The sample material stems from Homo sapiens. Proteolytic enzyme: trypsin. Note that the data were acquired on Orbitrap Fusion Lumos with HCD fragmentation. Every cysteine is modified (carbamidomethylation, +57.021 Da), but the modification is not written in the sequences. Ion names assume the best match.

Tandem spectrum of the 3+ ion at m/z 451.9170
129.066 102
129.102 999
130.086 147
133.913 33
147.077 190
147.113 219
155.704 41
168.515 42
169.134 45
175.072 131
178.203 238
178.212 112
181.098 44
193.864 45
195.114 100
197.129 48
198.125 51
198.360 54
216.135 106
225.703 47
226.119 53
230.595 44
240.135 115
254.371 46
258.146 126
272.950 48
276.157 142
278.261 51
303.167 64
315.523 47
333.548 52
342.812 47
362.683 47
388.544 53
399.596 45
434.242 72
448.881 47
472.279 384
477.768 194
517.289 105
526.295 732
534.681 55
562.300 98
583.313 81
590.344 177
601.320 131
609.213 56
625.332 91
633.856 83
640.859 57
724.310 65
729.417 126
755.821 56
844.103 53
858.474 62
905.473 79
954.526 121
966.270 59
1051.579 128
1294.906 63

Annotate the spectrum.
y1 +K 147.113
y2 +E 276.157
y4 +PV 472.279
y5 +E 601.320
y6 +K 729.417
y8 +PQ 954.526
y8^2 477.768
y9 +P 1051.579
y9^2 526.295
y10^2 +K 590.344
y11^2 +S 633.856
b2 +SS 175.072
b3 +K 303.167
b6 +PPQ 625.332
y1-H2O 129.102
y1-NH3 130.086
y2-H2O 258.146
y5-H2O 583.313
y9-H2O^2 517.289
b5-H2O^2 240.135
a2 147.077
PV-CO internal 169.134
PP internal 195.114
PV internal 197.129
PQ-CO internal 198.125
SK internal 216.135
PQ internal 226.119

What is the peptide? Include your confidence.
  SSKPPQKEPVEK (confident)